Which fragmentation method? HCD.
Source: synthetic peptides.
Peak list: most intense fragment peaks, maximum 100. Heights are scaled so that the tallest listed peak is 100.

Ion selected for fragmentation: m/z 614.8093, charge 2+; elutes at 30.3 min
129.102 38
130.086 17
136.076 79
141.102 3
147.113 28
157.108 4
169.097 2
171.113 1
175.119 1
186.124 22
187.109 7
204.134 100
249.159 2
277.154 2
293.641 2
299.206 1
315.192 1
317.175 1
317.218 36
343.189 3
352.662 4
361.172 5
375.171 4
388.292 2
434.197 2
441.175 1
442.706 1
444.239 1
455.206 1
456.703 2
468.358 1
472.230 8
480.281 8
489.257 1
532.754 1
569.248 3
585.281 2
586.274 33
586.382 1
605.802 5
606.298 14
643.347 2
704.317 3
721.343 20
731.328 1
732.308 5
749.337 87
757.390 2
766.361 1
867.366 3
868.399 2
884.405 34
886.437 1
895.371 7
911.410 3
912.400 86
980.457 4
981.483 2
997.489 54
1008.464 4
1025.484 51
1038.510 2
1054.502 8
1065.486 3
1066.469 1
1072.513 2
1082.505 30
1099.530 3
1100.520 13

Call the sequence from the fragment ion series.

Neutral mass 1227.604 Da (precursor m/z 614.8093, 2+).

y series, C-terminal residue first, counted from water plus a proton (19.018):
y1 147.113: +128.095 = K
y2 204.134: +57.021 = G
y3 317.218: +113.084 = L/I
y4 480.281: +163.063 = Y
y5 643.347: +163.066 = Y
y6 757.390: +114.043 = N
y7 886.437: +129.047 = E
y8 1072.513: +186.076 = W
Between the last y ion and the whole peptide (MH+): 156.10 = R

The b series goes from the N-terminus, and its starting value is a proton (1.007):
b2 343.189: +342.182 = tentatively R + W, order unknown
b3 472.230: +129.041 = E
b4 586.274: +114.044 = N
b5 749.337: +163.063 = Y
b6 912.400: +163.063 = Y
b7 1025.484: +113.084 = L/I
b8 1082.505: +57.021 = G
Last b ion to whole peptide (MH+, less water): 128.10 = K

Spectrum assigned to RWENYYLGK (calc. 1227.604 Da). Caveat: nothing in these steps tells L from I.

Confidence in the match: 99%
Assignments: 147.113 is y1 +K, 204.134 is y2 +G, 317.218 is y3 +L, 480.281 is y4 +Y, 643.347 is y5 +Y, 757.390 is y6 +N, 886.437 is y7 +E, 1072.513 is y8 +W, 343.189 is b2 +RW, 472.230 is b3 +E, 586.274 is b4 +N, 293.641 is b4²⁺, 749.337 is b5 +Y, 375.171 is b5²⁺, 912.400 is b6 +Y, 456.703 is b6²⁺, 1025.484 is b7 +L, 1082.505 is b8 +G, 129.102 is y1-H2O, 130.086 is y1-NH3, 186.124 is y2-H2O, 187.109 is y2-NH3, 299.206 is y3-H2O, 1054.502 is y8-H2O, 455.206 is b3-NH3, 569.248 is b4-NH3, 731.328 is b5-H2O, 732.308 is b5-NH3, 895.371 is b6-NH3, 1008.464 is b7-NH3, 1065.486 is b8-NH3, 532.754 is b8-H2O²⁺, 315.192 is a2, 444.239 is a3, 721.343 is a5, 884.405 is a6, 997.489 is a7, 605.802 is prec-H2O²⁺, 606.298 is prec-NH3²⁺, 171.113 is int. LG, 249.159 is int. YL-CO, 277.154 is int. YL, 441.175 is int. NYY, 136.076 is Imm-Y